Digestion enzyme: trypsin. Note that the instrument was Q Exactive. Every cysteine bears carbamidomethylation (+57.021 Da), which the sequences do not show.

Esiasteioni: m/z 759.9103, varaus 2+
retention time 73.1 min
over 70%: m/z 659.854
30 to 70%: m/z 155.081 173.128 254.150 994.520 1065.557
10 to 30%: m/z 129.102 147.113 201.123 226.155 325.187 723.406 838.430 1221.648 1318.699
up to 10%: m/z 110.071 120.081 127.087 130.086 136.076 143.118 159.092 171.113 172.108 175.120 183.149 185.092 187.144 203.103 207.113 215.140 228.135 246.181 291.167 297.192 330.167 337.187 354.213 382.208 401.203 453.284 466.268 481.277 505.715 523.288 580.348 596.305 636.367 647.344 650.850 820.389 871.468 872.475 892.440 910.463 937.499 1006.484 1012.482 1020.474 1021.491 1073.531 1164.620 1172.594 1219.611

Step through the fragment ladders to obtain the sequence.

The neutral mass calculated from the precursor m/z 759.9103 and charge 2+ is 1517.806 Da.

The y ladder begins at 19.018 (water plus a proton) and is read from the C-terminus:
y1 147.113: +128.095 = K
y2 246.181: +99.068 = V
y4 466.268: +220.087 = a gap that could be G + Y
y5 523.288: +57.020 = G
y6 636.367: +113.079 = L/I
y7 723.406: +87.039 = S
y8 838.430: +115.024 = D
y9 937.499: +99.069 = V
y10 994.520: +57.021 = G
y11 1065.557: +71.037 = A
y12 1164.620: +99.063 = V
y13 1221.648: +57.028 = G
y14 1318.699: +97.051 = P
Final y -> MH+: 200.11 = a gap that could be L/I + S, or T + V

Putting the steps together: [200.11]PGVAGVDSLG[220.087]VK. This is not a full sequence. Mass does not tell L from I, so L stands for either.

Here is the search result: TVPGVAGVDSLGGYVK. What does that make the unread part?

Gap 200.11 -> TV (200.116)
Gap 220.087 -> GY (220.085)
The peptide's calculated mass is 1517.809 Da.

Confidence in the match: secure, 99%
Identified fragments: {"127.087": "internal PG-CO", "129.102": "y1-H2O", "130.086": "y1-NH3", "136.076": "immonium Y", "143.118": "internal VA-CO", "147.113": "y1", "155.081": "internal PG", "171.113": "internal VA", "173.128": "a2", "201.123": "b2", "228.135": "internal GVA", "246.181": "y2", "254.150": "internal VPG", "325.187": "internal PGVA", "337.187": "b4-H2O", "382.208": "internal PGVAG", "466.268": "y4", "481.277": "internal PGVAGV", "523.288": "y5", "636.367": "y6", "650.850": "y14-H2O++", "659.854": "y14++", "723.406": "y7", "838.430": "y8", "937.499": "y9", "994.520": "y10", "1065.557": "y11", "1164.620": "y12", "1221.648": "y13", "1318.699": "y14"}